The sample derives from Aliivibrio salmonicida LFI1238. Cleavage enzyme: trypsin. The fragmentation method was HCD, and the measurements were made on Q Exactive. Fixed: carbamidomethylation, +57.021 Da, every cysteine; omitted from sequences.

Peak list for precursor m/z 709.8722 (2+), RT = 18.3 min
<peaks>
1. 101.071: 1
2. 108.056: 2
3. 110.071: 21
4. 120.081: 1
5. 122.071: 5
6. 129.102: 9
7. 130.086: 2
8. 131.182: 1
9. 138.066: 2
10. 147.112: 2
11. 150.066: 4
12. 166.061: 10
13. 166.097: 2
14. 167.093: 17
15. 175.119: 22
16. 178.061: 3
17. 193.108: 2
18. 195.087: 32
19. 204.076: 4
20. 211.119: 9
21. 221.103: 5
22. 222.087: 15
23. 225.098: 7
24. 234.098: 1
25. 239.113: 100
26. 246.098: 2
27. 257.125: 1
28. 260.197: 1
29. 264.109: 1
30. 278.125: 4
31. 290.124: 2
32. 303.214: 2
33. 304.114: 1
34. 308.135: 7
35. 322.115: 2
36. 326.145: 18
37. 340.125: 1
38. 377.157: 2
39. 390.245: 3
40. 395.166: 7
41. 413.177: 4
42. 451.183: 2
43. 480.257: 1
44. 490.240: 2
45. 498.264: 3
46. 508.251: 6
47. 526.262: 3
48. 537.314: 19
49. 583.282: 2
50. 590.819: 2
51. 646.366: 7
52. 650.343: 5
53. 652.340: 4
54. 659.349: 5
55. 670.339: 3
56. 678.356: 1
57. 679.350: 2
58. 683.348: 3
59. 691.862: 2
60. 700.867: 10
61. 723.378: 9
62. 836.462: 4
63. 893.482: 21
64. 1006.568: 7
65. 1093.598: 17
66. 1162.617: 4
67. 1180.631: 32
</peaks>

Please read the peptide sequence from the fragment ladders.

For the precursor at m/z 709.8722 in charge state 2+, the neutral mass is 1417.730 Da.

y-ion series, C-terminus onward, starting at 19.018 (water plus a proton):
y1 175.119: +156.101 = R
y2 303.214: +128.095 = K
y3 390.245: +87.031 = S
y4 537.314: +147.069 = F
y5 652.340: +115.026 = D
y6 723.378: +71.038 = A
y7 836.462: +113.084 = L/I
y8 893.482: +57.020 = G
y9 1006.568: +113.086 = L/I
y10 1093.598: +87.030 = S
y11 1180.631: +87.033 = S
End of the y ladder to MH+: 238.11 = a gap that fits H + T (order open)

For the b series, read from the N-terminus and start from a proton (1.007):
b2 239.113: +238.106 = a gap that fits H + T (order open)
b3 326.145: +87.032 = S
b4 413.177: +87.032 = S
b5 526.262: +113.085 = L/I
b6 583.282: +57.020 = G

Sequence with mass gaps: [gap 238.106]SSLGLADFSKR. L = Leu or Ile.

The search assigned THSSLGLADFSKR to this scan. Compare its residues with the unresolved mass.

- TH: calculated 238.107, observed 238.106
The whole peptide comes to 1417.731 Da, against 1417.730 measured.

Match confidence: confident, 99%
Peak labels:
- immonium H, 110.071
- immonium F, 120.081
- y1, 175.119
- a2, 211.119
- b2-H2O, 221.103
- int. HS, 225.098
- b2, 239.113
- y2, 303.214
- b3-H2O, 308.135
- b3, 326.145
- y3, 390.245
- b4-H2O, 395.166
- b4, 413.177
- a5, 498.264
- b5-H2O, 508.251
- b5, 526.262
- y4, 537.314
- b6, 583.282
- y11 2+, 590.819
- y12-H2O 2+, 650.343
- y5, 652.340
- y12 2+, 659.349
- b7-H2O, 678.356
- prec-H2O 2+, 700.867
- y6, 723.378
- y7, 836.462
- y8, 893.482
- y9, 1006.568
- y10, 1093.598
- y11-H2O, 1162.617
- y11, 1180.631